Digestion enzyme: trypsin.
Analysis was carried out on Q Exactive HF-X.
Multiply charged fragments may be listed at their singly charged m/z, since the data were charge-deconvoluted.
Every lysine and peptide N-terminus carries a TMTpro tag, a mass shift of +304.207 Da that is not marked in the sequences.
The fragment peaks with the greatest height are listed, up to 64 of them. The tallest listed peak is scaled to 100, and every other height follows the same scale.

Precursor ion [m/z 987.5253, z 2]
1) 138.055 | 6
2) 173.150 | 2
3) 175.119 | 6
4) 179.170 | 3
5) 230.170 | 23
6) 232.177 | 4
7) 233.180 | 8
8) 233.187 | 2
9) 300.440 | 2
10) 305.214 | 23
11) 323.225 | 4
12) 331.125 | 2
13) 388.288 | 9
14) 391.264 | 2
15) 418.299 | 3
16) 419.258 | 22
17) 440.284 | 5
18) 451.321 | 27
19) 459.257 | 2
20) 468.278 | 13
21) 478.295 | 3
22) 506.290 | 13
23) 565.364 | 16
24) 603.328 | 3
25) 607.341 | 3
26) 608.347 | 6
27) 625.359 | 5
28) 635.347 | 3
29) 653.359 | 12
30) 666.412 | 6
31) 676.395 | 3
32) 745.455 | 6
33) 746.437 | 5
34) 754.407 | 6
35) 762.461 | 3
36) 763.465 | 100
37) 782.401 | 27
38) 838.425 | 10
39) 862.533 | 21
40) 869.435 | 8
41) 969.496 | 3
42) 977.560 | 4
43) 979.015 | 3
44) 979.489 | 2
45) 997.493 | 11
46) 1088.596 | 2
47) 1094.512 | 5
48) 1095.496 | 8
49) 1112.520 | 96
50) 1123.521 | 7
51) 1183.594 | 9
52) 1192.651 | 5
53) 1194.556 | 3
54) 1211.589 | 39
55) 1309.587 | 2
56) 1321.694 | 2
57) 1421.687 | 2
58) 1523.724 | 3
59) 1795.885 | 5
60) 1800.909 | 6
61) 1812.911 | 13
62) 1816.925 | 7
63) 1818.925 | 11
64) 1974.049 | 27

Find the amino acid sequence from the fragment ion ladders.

Given a precursor m/z of 987.5253 and a charge of 2+, the neutral mass equals 1973.036 Da.

y ions in order from the C-terminus, measured from water plus a proton (19.018):
y1 451.321: +432.303 = K(+304.21)
y2 565.364: +114.043 = N
y3 666.412: +101.048 = T
y4 763.465: +97.053 = P
y5 862.533: +99.068 = V
y6 977.560: +115.027 = D
y8 1192.651: +215.091 = a gap that fits N + T, or Q + S (order open)
y9 1321.694: +129.043 = E
The whole peptide (MH+) lies 652.35 above the last y ion, matching a gap, left open

Beginning at a proton (1.007), read the b ions from the N-terminus:
b1 419.258: +418.251 = N with the terminal +304.21
b2 506.290: +87.032 = S
b3 653.359: +147.069 = F
b4 782.401: +129.042 = E
b5 869.435: +87.034 = S
b6 997.493: +128.058 = Q
b7 1112.520: +115.027 = D
b8 1211.589: +99.069 = V
b 1523.724: +312.135 = a gap, left open
Whole peptide (MH+, less water) minus the last b ion: 432.31 = K(+304.21)

The matching peptide is NSFESQDVPTNK; 1973.035 Da is its calculated mass.

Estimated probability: 0.99
Explained peaks: 305.214 intact tag; 331.125 SQD internal; 391.264 a1; 419.258 b1; 451.321 y1; 478.295 a2; 506.290 b2; 565.364 y2; 625.359 a3; 635.347 b3-H2O; 653.359 b3; 666.412 y3; 745.455 y4-H2O; 746.437 y4-NH3; 754.407 a4; 763.465 y4; 782.401 b4; 862.533 y5; 869.435 b5; 969.496 a6; 977.560 y6; 979.015 p-NH3^2; 979.489 b6-H2O; 997.493 b6; 1088.596 y7-NH3; 1094.512 b7-H2O; 1095.496 b7-NH3; 1112.520 b7; 1183.594 a8; 1192.651 y8; 1194.556 b8-NH3; 1211.589 b8; 1321.694 y9; 1523.724 b11; 1974.049 p